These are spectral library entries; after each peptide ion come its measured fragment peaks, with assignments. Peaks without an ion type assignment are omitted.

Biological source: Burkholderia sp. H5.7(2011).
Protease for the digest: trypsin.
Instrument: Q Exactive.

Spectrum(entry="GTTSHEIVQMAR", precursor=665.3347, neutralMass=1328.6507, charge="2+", peak_list={110.072: (0.31, "imm(H)"), 131.082: (0.06, "a2"), 159.077: (0.09, "b2"), 175.119: (0.35, "y1"), 225.098: (0.15, "SH internal"), 229.129: (0.05, "y2-NH3"), 242.113: (0.18, "b3-H2O"), 243.136: (0.06, "EI internal"), 246.156: (0.08, "y2"), 267.109: (0.12, "HE internal"), 326.145: (0.04, "TSH internal"), 329.146: (0.09, "b4-H2O"), 354.141: (0.07, "SHE internal"), 360.167: (0.04, "y3-NH3"), 377.196: (0.12, "y3"), 456.221: (0.18, "a5"), 466.205: (0.11, "b5-H2O"), 484.216: (0.13, "b5"), 487.243: (0.04, "y4-H2O"), 492.259: (0.54, "y8^2"), 505.255: (0.26, "y4"), 526.765: (0.05, "y9-H2O^2"), 535.775: (0.23, "y9^2"), 577.289: (0.06, "y10-H2O^2"), 585.264: (0.08, "a6"), 586.298: (0.17, "y10^2"), 595.244: (0.08, "b6-H2O"), 604.324: (0.49, "y5"), 613.257: (0.25, "b6"), 636.819: (0.06, "y11^2"), 656.328: (0.41, "precursor-H2O^2"), 708.325: (0.04, "b7-H2O"), 717.409: (0.69, "y6"), 726.344: (0.12, "b7"), 825.408: (0.08, "b8"), 828.442: (0.06, "y7-H2O"), 829.424: (0.04, "y7-NH3"), 846.451: (1.00, "y7"), 953.468: (0.06, "b9"), 983.512: (0.44, "y8"), 1070.547: (0.23, "y9"), 1171.582: (0.06, "y10")})
P(correct): 99%

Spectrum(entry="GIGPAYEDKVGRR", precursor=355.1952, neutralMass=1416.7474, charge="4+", peak_list={102.055: (0.05, "imm(E)"), 112.087: (0.06, "imm(R-NH3)"), 136.076: (0.35, "imm(Y)"), 143.118: (1.00, "a2"), 158.093: (0.06, "y1-NH3"), 171.113: (0.14, "b2"), 175.119: (0.50, "y1"), 226.118: (0.09, "GPA internal"), 308.206: (0.38, "y5^2"), 365.720: (0.17, "y6^2"), 371.217: (0.04, "y3-NH3"), 397.548: (0.12, "y10^3"), 421.235: (0.05, "y7-H2O^2"), 421.732: (0.04, "y7-NH3^2"), 503.261: (0.08, "y8-NH3^2"), 511.774: (0.55, "y8^2"), 538.288: (0.06, "y9-H2O^2"), 538.781: (0.10, "y9-NH3^2"), 547.292: (0.97, "y9^2")})
P(correct): 99%

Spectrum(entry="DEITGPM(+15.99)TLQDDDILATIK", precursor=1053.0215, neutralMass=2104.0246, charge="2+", peak_list={147.112: (0.25, "y1"), 245.075: (0.93, "b2"), 260.197: (0.22, "y2"), 361.247: (0.25, "y3"), 432.279: (0.43, "y4"), 459.212: (0.22, "b4"), 545.362: (0.26, "y5"), 763.399: (0.27, "y14-CH4SO^2"), 795.400: (1.00, "y14^2"), 1003.522: (0.88, "y9"), 1131.583: (0.91, "y10"), 1244.649: (0.73, "y11"), 1345.705: (0.41, "y12")})
P(correct): 99%